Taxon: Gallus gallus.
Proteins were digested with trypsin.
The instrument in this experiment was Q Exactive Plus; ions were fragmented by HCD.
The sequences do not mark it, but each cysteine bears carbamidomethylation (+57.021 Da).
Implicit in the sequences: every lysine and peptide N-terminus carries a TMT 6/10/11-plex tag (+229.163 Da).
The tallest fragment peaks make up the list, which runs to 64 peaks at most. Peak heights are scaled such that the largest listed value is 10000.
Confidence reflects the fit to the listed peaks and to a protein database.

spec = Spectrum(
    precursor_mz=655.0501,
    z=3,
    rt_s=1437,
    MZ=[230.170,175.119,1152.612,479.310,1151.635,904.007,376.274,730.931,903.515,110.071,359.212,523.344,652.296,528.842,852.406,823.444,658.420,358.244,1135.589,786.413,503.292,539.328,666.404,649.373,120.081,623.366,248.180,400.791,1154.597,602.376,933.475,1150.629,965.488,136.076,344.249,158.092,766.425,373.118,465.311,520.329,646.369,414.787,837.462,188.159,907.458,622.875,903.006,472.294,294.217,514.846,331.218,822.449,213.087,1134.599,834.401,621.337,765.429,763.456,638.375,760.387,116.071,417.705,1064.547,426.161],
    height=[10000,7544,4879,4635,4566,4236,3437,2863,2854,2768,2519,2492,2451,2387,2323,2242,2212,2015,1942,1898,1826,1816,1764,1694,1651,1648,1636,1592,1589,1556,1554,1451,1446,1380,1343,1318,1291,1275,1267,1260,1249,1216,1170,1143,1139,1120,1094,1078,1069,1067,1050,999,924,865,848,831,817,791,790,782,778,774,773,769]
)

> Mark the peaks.
y1 +R	175.119
y4 +LQS	503.292
y6 +QE	760.387
y7 +F	907.458
b1(2+) +K	294.217
b2(2+) +Q	358.244
b3(2+) +I	414.787
b4(2+) +E	479.310
b5(2+) +V	528.842
b6(2+) +F	602.376
b7(2+) +Q	666.404
b8(2+) +E	730.931
y1-NH3	158.092
b5-NH3(2+)	520.329
parent-NH3(3+)	649.373
F immonium	120.081
intact tag	230.170

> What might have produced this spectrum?
KQIEVFQELQSR
Certainty: firm, 99%
Alternatives: none in contention

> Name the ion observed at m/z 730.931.
The peak at m/z 730.931 is b8(2+): the first 8 residues (KQIEVFQE), charge 2+.

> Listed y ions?
y1, y4, y6 and y7.

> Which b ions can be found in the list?
b1, b2, b3, b4, b5, b6, b7 and b8.